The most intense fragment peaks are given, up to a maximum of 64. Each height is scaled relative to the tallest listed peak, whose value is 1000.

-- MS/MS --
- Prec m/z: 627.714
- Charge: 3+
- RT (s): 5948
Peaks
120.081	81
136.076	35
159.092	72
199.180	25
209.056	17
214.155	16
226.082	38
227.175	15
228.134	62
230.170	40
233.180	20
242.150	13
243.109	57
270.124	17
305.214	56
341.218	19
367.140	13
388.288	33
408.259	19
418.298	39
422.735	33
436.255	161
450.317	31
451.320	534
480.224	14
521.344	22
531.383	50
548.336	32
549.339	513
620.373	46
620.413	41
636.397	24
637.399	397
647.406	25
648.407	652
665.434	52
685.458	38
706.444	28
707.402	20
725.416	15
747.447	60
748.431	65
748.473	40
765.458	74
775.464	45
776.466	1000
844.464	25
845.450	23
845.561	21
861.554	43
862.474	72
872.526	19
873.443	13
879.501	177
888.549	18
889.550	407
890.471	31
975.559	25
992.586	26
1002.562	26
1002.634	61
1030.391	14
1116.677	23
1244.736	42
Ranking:
* (tmtpro)-MLVQLINQWK(tmtpro) | very strong
PTMs: a TMTpro tag on the N-terminus and a TMTpro tag on K10
Calculated monoisotopic mass: 1880.1203 Da
Backbone bonds with an ion: 9 of 9
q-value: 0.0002
Peak annotations: 159.092 Imm-W; 199.180 int(LI-28); 214.155 int(QL-28); 227.175 int(LI); 228.134 int(VQ); 242.150 int(QL); 243.109 int(NQ); 305.214 intact tag; 341.218 int(LVQ); 408.259 a1; 436.255 b1; 451.320 y1; 521.344 a2; 549.339 b2; 620.373 y2-17; 620.413 a3; 637.399 y2; 648.407 b3; 747.447 y3-18; 748.431 y3-17; 748.473 a4; 765.458 y3; 776.466 b4; 861.554 a5; 862.474 y4-17; 872.526 b5-17; 879.501 y4; 889.550 b5; 975.559 y5-17; 992.586 y5; 1002.634 b6; 1116.677 b7; 1244.736 b8

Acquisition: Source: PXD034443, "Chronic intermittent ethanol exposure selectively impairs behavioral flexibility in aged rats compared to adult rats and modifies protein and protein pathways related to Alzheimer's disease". The sample was sourced from Rattus norvegicus. Sample details: material: hippocampus; time: young adult (8 weeks old at start); tmt mix: ethanol gavage and water gavage rats; fraction: 10. Proteins were digested with trypsin. Instrument | Q Exactive HF.